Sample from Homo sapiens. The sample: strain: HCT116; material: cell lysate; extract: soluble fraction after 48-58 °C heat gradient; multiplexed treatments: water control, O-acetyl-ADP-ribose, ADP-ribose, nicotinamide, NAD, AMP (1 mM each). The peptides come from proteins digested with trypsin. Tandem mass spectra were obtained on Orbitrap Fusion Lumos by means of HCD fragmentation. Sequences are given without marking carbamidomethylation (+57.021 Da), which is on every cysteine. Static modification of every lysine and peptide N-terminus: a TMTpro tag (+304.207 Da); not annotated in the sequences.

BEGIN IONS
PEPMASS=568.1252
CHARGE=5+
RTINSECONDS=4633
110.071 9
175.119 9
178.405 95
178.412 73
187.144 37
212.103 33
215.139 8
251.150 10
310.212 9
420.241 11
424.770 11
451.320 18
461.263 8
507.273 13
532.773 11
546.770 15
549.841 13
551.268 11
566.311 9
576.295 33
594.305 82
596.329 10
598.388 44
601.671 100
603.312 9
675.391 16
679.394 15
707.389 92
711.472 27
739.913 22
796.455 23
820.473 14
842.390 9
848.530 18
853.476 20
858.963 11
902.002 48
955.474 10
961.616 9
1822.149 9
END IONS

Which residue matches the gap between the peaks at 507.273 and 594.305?
Gap of 87.032 observed, consistent with residue mass 87.032 for serine (S).

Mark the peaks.
y12+++ 601.671
b4 707.389
b3 594.305
y12++ 902.002
y2 598.388
internal LT-CO 187.144
b3-H2O 576.295
internal PN 212.103
y3 711.472
y10++ 796.455
y9++ 739.913
y11++ 853.476
y4 848.530
y1 451.320
y8++ 675.391
a4 679.394
b5 820.473
b2 507.273
y6++ 549.841
b1 420.241
y4++ 424.770
internal HL 251.150
y5 961.616
a3 566.311
immonium H 110.071
internal LT 215.139

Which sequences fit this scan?
#1 DSSLLTLPNIENHHLHLFK (99%)

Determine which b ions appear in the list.
b1, b2, b3, b4 and b5.

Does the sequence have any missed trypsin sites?
Zero missed sites.

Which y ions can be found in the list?
y1, y2, y3, y4, y5, y6, y8, y9, y10, y11 and y12.